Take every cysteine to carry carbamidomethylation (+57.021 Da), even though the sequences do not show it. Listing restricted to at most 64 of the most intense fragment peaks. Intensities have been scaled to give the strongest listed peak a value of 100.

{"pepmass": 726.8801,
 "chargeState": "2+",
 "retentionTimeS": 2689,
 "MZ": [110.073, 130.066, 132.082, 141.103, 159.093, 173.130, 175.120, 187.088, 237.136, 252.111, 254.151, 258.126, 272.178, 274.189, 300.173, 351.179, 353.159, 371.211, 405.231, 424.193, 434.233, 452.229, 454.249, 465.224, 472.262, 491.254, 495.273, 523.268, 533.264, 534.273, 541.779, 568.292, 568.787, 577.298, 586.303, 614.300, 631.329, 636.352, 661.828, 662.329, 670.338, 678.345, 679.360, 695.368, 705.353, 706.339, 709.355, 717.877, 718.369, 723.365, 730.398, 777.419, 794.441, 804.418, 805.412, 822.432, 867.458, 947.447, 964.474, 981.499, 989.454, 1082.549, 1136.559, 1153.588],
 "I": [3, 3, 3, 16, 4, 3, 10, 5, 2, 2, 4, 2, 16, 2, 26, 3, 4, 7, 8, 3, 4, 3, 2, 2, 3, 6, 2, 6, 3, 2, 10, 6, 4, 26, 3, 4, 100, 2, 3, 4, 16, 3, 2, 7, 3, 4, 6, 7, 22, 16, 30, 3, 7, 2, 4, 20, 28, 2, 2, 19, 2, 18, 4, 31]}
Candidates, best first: {"LWATNHVPEMVR": 0.99}
PTMs: none
Formula: C65H101N19O17S
Mass error: +7.8 ppm
Matched intensity: 89%
Bonds covered: 11 of 11
Organism: Homo sapiens
Precursor neutral mass: 1451.746 Da
Ions assigned: 631.329 y5 | 1153.588 y10 | 730.398 y6 | 867.458 y7 | 300.173 b2 | 577.298 y10^2 | 718.369 p-NH3^2 | 822.432 b7 | 981.499 y8 | 1082.549 y9 | 272.178 a2 | 670.338 y11^2 | 723.365 b6 | 175.120 y1 | 541.779 y9^2 | 405.231 y3 | 717.877 p-H2O^2 | 371.211 b3 | 794.441 a7 | 695.368 a6 | 568.292 b5-H2O | 491.254 y8^2 | 662.329 y11-NH3^2 M+1 | 353.159 TNH internal | 1136.559 y10-NH3 | 614.300 y5-NH3 | 805.412 b7-NH3 | 159.093 immonium W | 434.233 y7^2 | 568.787 y10-NH3^2 | 706.339 b6-NH3 | 661.828 y11-NH3^2 | 472.262 b4 | 351.179 NHV internal | 533.264 y9-NH3^2 | 110.073 immonium H | 452.229 TNHV internal | 705.353 b6-H2O | 586.303 b5 | 237.136 HV internal | 804.418 b7-H2O | 252.111 NH internal | 534.273 y4 | 964.474 y8-NH3 | 454.249 b4-H2O | 274.189 y2 | 258.126 WA internal

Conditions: The biological source of the sample is Homo sapiens. Digested with trypsin. The peptide ions were fragmented by HCD.